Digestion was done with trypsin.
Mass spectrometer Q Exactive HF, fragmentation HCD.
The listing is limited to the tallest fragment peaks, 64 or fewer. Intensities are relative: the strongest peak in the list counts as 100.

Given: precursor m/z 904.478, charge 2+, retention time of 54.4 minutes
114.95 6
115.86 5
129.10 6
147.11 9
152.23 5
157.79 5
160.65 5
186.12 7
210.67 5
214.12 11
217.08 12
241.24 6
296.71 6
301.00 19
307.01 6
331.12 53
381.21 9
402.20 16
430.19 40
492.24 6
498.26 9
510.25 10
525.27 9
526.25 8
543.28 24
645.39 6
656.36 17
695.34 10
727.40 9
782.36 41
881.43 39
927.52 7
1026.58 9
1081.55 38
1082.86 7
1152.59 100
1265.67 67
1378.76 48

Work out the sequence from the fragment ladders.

The precursor's neutral mass is 1806.941 Da, given m/z 904.478 and charge 2+.

y series (read from the C-terminus; start 19.018, water plus a proton):
y1 147.11: +128.09 = K
y3 381.21: +234.10 = a gap consistent with A + Y, or F + S, or H + P
y4 510.25: +129.04 = E
y6 695.34: +185.09 = a gap consistent with A + N, or G + Q
y7 782.36: +87.02 = S
y8 881.43: +99.07 = V
y ion 1081.55: +200.12 = a gap consistent with L/I + S, or T + V
y ion 1152.59: +71.04 = A
y ion 1265.67: +113.08 = L/I
y ion 1378.76: +113.09 = L/I
From the final y ion to the whole peptide (MH+): 429.19 = a stretch that the mass alone does not identify

From the N-terminus, the b series, with one proton (1.007) as its origin:
b2 217.08: +216.07 = a gap consistent with D + T, or E + S
b3 331.12: +114.04 = N
b4 430.19: +99.07 = V
b5 543.28: +113.09 = L/I
b6 656.36: +113.08 = L/I
b7 727.40: +71.04 = A
b ion 927.52: +200.12 = a gap consistent with L/I + S, or T + V
b ion 1026.58: +99.06 = V

What the steps support is {216.07}NVLLA{200.12}VS{185.09}E{234.10}K; they leave the rest open. Leu and Ile weigh the same, so both are written L.

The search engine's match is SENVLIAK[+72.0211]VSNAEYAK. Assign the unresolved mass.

216.07 = SE (calculated 216.075)
200.12 = K[+72.0211] (calculated 200.116)
185.09 = NA (calculated 185.080)
234.10 = YA (calculated 234.100)
Total: 1806.936 Da calculated, 1806.941 Da from the precursor.

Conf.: 90%
Peak annotations: y1-H2O 129.10; y1 147.11; internal NV-CO 186.12; internal NV 214.12; b2 217.08; b3 331.12; y3 381.21; a4 402.20; b4 430.19; y4-H2O 492.24; y4 510.25; b5-H2O 525.27; b5-NH3 526.25; b5 543.28; b6 656.36; y6 695.34; b7 727.40; y7 782.36; y8 881.43; b8 927.52; b9 1026.58; y9 1081.55; y10 1152.59; y11 1265.67; y12 1378.76